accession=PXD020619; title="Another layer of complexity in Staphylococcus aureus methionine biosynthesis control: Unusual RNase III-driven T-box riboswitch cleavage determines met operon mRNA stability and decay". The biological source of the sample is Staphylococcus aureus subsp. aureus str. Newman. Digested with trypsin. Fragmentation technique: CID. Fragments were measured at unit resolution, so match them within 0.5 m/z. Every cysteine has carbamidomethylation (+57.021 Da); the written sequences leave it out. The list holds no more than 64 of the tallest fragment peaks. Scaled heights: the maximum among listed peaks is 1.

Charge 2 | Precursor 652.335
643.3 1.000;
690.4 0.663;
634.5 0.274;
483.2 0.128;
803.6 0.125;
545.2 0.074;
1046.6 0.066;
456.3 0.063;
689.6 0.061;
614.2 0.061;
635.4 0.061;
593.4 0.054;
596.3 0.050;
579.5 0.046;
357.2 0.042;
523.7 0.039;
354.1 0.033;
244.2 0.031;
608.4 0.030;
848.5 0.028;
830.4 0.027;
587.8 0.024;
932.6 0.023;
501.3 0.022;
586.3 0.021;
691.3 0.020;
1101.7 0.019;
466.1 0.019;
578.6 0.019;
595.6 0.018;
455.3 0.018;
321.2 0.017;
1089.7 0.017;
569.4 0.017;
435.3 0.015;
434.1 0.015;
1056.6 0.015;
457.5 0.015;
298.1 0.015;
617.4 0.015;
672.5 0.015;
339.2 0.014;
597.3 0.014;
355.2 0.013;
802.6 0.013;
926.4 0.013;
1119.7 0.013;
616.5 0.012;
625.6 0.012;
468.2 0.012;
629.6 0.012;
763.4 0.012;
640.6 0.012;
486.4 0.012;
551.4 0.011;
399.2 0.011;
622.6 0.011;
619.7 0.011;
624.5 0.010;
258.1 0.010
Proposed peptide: EQNELPHGTIR[+10.0083] (99%)
Modified residues: a heavy SILAC label on R11
Formula: C48[13C]6H88N14[15N]4O19
Bond coverage: 7 of 10
Protein: Probable succinyl-diaminopimelate desuccinylase (NWMN_1929, A0A0H3K9H0)
Protein positions: 143-153
Neutral mass: 1302.655 Da
Annotated peaks:
y4: 456.3
y5 +H: 593.4
y6 +P: 690.4
y7 +L: 803.6
y8 +E: 932.6
y9 +N: 1046.6
y9++: 523.7
y10++ +Q: 587.8
b4: 501.3
b5 +L: 614.2
b7 +PH: 848.5
b3-H2O: 354.1
b4-H2O: 483.2
b5-H2O: 596.3
b7-H2O: 830.4
a5: 586.3
precursor-H2O++: 643.3
y6 iso1: 691.3